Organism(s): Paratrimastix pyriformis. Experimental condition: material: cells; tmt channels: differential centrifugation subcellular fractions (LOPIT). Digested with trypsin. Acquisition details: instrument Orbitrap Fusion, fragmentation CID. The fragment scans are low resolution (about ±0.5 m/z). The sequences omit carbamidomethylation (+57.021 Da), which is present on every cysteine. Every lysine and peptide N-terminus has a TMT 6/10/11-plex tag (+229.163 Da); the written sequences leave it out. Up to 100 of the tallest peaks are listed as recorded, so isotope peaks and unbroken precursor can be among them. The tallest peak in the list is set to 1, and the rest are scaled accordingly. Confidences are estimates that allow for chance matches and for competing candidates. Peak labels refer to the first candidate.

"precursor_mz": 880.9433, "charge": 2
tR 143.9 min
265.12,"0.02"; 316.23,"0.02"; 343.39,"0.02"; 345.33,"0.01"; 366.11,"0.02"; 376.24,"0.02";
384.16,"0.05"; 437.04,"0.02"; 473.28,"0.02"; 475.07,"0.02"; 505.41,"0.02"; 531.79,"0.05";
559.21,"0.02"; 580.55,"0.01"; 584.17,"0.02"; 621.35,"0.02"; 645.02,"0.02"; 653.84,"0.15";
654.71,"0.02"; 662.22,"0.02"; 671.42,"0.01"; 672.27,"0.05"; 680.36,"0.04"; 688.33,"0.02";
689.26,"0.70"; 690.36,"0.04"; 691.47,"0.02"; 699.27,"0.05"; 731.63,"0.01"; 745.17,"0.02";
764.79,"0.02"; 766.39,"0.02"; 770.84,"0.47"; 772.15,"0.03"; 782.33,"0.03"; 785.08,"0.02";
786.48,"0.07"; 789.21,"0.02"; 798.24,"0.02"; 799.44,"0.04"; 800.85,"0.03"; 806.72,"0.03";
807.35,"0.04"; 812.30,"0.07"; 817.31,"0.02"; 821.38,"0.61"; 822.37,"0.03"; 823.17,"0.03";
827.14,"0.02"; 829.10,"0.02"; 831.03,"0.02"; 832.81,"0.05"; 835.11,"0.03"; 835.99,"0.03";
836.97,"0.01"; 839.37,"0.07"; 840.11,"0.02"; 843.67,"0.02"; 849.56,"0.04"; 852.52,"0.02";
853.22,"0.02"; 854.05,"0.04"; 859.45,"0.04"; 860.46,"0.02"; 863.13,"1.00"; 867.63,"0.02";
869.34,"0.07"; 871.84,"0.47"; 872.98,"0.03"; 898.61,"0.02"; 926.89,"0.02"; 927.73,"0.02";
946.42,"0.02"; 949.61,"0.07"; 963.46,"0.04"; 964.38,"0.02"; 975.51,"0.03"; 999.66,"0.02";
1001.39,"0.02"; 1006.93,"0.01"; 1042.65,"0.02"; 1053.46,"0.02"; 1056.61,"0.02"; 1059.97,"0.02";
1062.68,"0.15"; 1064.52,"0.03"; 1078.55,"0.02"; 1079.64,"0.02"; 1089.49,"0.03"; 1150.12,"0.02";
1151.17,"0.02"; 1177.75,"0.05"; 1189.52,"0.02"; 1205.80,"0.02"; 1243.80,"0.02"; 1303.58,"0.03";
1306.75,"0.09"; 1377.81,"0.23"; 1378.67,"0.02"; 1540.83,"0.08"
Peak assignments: 871.84 [precursor-H2O^2+], 1377.81 [b10], 1062.68 [b7], 1306.75 [b9], 1540.83 [b11], 949.61 [b6], 786.48 [b5], 384.16 [y3], 1177.75 [b8], 699.27 [y6], 1089.49 [y9], 1303.58 [y11], 975.51 [y8], 1378.67 [b10 13C]
Best match: DITLNYIDEAYTT (prob. 0.99)
PTMs: only the fixed ones | Monoisotopic mass: 1759.8719 Da | Error: +0.1 ppm | Share of listed intensity explained: 22% | Backbone bonds with an ion: 9 of 12 | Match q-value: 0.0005 | Protein match: dolichyl-diphosphooligosaccharide--protein glycotransferase (PAPYR_2101, A0ABQ8UQT7) | Location: 1533-1545 | Observed mass: 1759.872 Da | Peptide ends: one end was not made by the enzyme | Order not fixed by the main ion series: D1-I2, T3-L4